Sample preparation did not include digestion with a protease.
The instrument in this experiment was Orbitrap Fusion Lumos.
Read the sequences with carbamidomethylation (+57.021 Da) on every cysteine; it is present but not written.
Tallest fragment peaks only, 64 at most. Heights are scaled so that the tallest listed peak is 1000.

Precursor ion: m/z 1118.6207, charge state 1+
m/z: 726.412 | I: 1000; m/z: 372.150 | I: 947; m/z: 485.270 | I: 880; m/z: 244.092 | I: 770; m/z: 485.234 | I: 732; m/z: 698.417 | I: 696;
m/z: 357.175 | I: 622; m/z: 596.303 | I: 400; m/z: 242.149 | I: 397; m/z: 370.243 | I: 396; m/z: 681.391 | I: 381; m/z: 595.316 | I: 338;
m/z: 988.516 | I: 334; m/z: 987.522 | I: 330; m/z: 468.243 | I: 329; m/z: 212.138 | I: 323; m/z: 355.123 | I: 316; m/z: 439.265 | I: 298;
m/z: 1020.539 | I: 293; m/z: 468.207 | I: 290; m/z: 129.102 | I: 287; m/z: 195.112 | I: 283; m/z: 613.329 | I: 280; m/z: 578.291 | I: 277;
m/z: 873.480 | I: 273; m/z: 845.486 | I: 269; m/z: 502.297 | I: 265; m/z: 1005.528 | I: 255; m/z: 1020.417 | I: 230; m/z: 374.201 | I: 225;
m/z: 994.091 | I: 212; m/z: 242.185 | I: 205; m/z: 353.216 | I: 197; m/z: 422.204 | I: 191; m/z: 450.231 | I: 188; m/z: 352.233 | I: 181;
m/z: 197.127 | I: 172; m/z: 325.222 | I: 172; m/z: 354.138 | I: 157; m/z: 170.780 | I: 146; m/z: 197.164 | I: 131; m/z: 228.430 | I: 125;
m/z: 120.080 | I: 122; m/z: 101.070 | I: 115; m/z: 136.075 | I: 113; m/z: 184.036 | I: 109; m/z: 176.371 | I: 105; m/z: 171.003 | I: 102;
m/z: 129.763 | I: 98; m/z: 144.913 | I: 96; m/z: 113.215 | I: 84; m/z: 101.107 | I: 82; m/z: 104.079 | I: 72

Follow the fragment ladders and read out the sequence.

Given a precursor m/z of 1118.6207 and a charge of 1+, the neutral mass equals 1117.613 Da.

b series, N-terminal end first, starting from the mass of a proton (1.007):
b2 242.185: +241.178 = possibly K + L/I (order not shown)
b3 370.243: +128.058 = Q
b4 485.270: +115.027 = D
b5 613.329: +128.059 = Q
b6 726.412: +113.083 = L/I
b7 873.480: +147.068 = F
b8 987.522: +114.042 = N
From the final b ion to the full peptide (MH+, water subtracted): 113.09 = L/I

The steps fix <gap 241.178>QDQLFNL, where a mass stands for residues that they leave open. I and L are not distinguished.

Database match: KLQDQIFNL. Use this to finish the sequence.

241.178: KL, 241.179 by calculation
Total: 1117.613 Da calculated, 1117.613 Da from the precursor.

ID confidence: very strong, 99%
Labelled peaks:
101.070: immonium Q
101.107: a1+
120.080: immonium F
242.185: b2+
357.175: LQD internal
370.243: b3+
372.150: QDQ internal
468.243: b4-NH3+
485.234: LQDQ internal
485.270: b4+
595.316: b5-H2O+
596.303: b5-NH3+
613.329: b5+
698.417: a6+
726.412: b6+
845.486: a7+
873.480: b7+
987.522: b8+